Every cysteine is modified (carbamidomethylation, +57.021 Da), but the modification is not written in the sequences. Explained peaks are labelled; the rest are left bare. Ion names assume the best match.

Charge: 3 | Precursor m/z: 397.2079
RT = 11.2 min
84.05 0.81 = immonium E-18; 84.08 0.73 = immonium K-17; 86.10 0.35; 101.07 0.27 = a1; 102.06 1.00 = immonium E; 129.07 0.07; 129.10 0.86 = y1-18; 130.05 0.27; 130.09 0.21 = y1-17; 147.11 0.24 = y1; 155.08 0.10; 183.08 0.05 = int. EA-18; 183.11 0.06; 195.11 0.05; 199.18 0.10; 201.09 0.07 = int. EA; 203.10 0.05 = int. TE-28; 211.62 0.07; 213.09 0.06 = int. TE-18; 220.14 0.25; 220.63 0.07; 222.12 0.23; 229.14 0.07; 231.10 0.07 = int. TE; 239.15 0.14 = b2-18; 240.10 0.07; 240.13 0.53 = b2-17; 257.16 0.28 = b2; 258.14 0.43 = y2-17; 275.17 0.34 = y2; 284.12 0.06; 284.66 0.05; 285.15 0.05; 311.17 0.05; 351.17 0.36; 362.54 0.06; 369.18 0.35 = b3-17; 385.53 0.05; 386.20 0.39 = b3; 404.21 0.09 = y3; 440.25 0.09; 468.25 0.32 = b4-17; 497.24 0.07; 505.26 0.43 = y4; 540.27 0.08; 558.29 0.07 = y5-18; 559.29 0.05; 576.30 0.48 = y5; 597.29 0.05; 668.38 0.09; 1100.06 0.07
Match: QKEVEATEQK
Estimated probability: 0.99
Mods: none; Calculated monoisotopic mass: 1188.5986 Da; Mass error: +2.7 ppm; Bond coverage: 7 of 9; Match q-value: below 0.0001; Protein match: OmpH-like outer membrane protein (CCNA_01991, A0A0H3C992); Residues: 126-135; Species: Caulobacter vibrioides; Measured neutral mass: 1188.602 Da; Order not shown by the fragments: Q1-K2, V4-E5

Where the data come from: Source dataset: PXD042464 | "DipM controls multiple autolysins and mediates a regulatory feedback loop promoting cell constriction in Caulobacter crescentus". The analysed material came from Caulobacter vibrioides. Proteolysis was carried out with trypsin. The instrument was Q Exactive Plus, and the fragmentation method was HCD.